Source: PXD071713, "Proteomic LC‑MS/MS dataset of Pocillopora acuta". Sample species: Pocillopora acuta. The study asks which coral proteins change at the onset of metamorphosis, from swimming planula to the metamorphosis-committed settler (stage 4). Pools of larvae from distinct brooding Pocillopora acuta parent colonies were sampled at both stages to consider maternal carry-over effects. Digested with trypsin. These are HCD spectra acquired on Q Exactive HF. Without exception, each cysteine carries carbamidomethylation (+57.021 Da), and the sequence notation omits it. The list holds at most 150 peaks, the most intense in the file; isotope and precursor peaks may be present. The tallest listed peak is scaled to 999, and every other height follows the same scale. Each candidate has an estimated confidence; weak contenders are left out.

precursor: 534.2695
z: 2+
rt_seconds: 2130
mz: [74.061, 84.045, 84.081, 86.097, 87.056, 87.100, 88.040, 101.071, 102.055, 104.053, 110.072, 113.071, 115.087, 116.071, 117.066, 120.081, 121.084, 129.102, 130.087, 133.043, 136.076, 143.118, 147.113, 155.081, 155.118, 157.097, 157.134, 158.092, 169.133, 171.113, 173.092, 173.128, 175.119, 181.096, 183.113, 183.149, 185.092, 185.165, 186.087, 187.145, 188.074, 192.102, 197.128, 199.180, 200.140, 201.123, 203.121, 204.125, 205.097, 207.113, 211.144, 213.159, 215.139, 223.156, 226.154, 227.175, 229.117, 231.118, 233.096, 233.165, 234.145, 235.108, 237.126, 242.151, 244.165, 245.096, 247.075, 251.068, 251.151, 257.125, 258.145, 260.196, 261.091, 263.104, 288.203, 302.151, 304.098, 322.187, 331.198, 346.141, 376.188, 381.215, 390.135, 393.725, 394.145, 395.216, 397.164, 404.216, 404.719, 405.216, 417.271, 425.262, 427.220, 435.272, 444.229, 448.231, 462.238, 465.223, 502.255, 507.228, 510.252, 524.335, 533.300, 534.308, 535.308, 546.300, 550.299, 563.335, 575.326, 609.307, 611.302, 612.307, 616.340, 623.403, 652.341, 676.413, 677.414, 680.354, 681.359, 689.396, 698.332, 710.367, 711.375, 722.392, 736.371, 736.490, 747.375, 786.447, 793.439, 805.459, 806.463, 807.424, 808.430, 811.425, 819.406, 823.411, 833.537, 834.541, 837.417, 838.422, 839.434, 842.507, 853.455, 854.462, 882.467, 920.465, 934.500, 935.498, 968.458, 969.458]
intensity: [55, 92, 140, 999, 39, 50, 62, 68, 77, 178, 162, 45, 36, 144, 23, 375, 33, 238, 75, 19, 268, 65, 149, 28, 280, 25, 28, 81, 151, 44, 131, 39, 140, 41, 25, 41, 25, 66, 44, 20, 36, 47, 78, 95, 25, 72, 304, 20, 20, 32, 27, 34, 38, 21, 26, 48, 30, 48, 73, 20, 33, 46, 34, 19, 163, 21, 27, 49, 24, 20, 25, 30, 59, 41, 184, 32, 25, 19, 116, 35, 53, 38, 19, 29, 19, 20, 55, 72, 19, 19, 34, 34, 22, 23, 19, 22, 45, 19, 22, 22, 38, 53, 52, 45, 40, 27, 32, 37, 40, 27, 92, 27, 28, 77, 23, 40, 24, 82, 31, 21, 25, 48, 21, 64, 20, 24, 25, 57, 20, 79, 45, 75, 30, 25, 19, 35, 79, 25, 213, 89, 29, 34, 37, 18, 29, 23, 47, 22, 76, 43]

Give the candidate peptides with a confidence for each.
1. VMDFLMSPK (99%)

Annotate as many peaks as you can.
- K-NH3 immonium, 84.081
- L/I immonium, 86.097
- L/I immonium M+1, 87.100
- D immonium, 88.040
- M immonium, 104.053
- F immonium, 120.081
- F immonium M+1, 121.084
- y1-H2O, 129.102
- y1-NH3, 130.087
- y1, 147.113
- a2, 203.121
- a2 M+1, 204.125
- y2-H2O, 226.154
- b2, 231.118
- y2, 244.165
- y3, 331.198
- b3, 346.141
- int. DFL, 376.188
- int. MDF, 394.145
- y4-H2O, 444.229
- y4, 462.238
- int. MDFL, 507.228
- y5, 575.326
- y6, 722.392
- y7-H2O, 819.406
- y7, 837.417
- y7 M+1, 838.422
- y8, 968.458
- y8 M+1, 969.458
Further peaks fit a co-eluting peptide: VCHLLGIPVTEFSK (3+), giving y2 234.145, y3 381.215, b3 397.164, b4 510.252, y5 611.302, b6 680.354, y6 710.367, b7 793.439, y7 807.424